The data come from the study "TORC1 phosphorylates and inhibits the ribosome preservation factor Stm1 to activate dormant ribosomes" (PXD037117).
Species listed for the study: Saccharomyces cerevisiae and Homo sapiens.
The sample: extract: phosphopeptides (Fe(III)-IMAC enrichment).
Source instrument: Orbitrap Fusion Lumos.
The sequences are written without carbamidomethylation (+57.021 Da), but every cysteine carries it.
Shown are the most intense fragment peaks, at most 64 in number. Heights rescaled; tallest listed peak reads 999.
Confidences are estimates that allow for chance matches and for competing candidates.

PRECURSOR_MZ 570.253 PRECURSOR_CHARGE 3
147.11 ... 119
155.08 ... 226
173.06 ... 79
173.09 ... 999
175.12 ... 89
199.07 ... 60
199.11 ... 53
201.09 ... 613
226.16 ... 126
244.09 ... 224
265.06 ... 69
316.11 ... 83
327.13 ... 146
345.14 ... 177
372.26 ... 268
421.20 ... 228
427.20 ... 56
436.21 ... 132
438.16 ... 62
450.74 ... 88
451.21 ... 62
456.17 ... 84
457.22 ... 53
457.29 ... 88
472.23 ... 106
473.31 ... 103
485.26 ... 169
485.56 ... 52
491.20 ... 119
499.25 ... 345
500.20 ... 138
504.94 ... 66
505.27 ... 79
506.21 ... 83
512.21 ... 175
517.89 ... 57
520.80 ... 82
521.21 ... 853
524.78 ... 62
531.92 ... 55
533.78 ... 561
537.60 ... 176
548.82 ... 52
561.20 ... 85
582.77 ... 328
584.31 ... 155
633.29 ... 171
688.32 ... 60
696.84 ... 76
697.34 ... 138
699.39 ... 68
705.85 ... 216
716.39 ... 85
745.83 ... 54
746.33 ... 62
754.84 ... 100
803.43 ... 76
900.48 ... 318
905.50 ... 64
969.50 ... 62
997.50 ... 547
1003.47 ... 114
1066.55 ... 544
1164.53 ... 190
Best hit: AEDGATPS[Phospho]PSNETPKK
How sure: very strong
Other contenders: none
Modified residues: phosphorylation on S8
Molecular formula: C67H110N19O31P
Theoretical neutral mass: 1707.7353 Da
Bonds covered: 10 of 15
Measured neutral mass: 1707.737 Da
Peak labels: {"147.11": "y1", "173.06": "DG internal", "173.09": "a2", "199.11": "TP internal", "201.09": "b2", "226.16": "PK internal", "244.09": "NE internal", "265.06": "PS[Phospho] internal", "316.11": "b3", "327.13": "NET-18 internal", "345.14": "NET internal", "372.26": "y3", "450.74": "y8^2", "473.31": "y4", "485.26": "y9-98^2", "533.78": "y10-98^2", "537.60": "precursor-98^3", "582.77": "y10^2", "584.31": "y11-98^2", "633.29": "y11^2", "688.32": "y13-18^2", "705.85": "y14-98^2", "716.39": "y6", "745.83": "y14-18^2", "746.33": "y14-17^2", "754.84": "y14^2", "803.43": "y7", "900.48": "y8", "969.50": "y9-98", "1066.55": "y10-98", "1164.53": "y10"}